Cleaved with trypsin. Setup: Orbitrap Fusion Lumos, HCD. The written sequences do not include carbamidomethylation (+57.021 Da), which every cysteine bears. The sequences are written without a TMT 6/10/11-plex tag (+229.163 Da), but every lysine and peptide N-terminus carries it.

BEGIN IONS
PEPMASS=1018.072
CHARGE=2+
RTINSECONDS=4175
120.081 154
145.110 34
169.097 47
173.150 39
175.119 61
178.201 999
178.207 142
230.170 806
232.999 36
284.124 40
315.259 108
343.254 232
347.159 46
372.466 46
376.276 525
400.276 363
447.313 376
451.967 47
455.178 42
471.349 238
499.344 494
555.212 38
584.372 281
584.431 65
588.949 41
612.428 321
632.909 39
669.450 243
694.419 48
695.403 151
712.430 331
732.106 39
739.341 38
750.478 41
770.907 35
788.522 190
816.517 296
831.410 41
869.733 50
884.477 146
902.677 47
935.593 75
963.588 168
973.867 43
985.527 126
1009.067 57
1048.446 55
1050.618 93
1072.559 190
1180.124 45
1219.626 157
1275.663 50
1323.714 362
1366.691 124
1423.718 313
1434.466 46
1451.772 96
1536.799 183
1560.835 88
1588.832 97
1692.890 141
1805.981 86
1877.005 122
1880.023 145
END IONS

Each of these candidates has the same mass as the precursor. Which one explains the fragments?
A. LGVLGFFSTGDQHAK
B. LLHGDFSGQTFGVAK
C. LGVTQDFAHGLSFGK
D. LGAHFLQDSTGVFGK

Option A, LGVLGFFSTGDQHAK.

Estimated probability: 0.99
Peak assignments: 120.08 (F immonium), 230.17 (intact tag), 315.26 (a1), 343.25 (b1), 376.28 (y1), 400.28 (b2), 447.31 (y2), 471.35 (a3), 499.34 (b3), 584.37 (y3), 584.43 (a4), 612.43 (b4), 669.45 (b5), 694.42 (y4-H2O), 695.40 (y4-NH3), 712.43 (y4), 788.52 (a6), 816.52 (b6), 884.48 (y6), 935.59 (a7), 963.59 (b7), 985.53 (y7), 1009.07 (p-H2O(2+)), 1050.62 (b8), 1072.56 (y8), 1219.63 (y9), 1323.71 (b11), 1366.69 (y10), 1423.72 (y11), 1451.77 (b12), 1536.80 (y12), 1560.84 (a13), 1588.83 (b13), 1692.89 (y14)